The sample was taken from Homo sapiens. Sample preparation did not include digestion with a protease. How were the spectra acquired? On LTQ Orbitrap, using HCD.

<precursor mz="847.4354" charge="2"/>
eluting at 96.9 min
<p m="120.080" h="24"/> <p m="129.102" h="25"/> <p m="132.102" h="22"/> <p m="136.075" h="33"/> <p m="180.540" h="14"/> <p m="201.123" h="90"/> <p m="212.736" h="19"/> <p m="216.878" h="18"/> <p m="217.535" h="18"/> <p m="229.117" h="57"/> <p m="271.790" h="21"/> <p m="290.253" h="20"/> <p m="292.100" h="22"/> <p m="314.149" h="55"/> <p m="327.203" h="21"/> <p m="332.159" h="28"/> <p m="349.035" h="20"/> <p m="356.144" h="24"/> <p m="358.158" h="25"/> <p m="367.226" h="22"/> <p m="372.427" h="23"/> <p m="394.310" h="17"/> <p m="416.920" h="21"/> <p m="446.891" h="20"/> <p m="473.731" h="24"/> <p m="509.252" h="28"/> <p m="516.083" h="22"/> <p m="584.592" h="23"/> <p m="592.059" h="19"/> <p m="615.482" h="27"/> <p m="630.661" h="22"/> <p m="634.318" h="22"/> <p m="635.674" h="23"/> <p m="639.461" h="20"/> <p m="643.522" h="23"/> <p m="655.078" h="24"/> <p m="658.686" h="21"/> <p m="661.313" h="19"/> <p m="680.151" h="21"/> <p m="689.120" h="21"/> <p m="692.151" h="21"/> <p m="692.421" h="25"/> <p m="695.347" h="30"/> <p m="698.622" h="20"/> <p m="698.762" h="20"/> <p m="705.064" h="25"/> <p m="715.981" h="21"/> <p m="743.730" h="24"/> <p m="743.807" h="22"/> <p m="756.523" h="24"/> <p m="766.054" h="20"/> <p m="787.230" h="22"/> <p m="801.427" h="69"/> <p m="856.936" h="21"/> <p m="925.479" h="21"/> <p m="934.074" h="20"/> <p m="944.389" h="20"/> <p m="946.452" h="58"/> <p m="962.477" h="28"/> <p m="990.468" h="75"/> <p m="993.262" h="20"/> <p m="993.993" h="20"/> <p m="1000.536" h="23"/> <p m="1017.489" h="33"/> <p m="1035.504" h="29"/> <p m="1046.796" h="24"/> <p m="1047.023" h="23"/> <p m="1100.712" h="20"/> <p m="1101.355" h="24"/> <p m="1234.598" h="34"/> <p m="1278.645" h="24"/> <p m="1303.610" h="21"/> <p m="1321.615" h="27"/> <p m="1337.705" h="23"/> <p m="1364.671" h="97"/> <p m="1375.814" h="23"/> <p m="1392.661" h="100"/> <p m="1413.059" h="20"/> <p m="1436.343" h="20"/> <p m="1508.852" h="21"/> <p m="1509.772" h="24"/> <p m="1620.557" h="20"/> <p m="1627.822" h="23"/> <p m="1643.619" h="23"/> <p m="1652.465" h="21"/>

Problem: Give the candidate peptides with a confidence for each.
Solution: DLEPFRMTPFSAIGL [confident, 99%]

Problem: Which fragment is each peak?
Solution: {"b12": 1392.66, "a2": 201.12, "b8": 990.47, "b2": 229.12, "int(PFS-H2O)": 314.15, "b10": 1234.60, "a8": 962.48, "int(PFS)": 332.16, "b11": 1321.62, "b3": 358.16, "imm F": 120.08, "y1": 132.10, "b11-H2O": 1303.61, "b11(2+)": 661.31}

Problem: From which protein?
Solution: Calnexin (CANX, P27824), residues 410 to 424.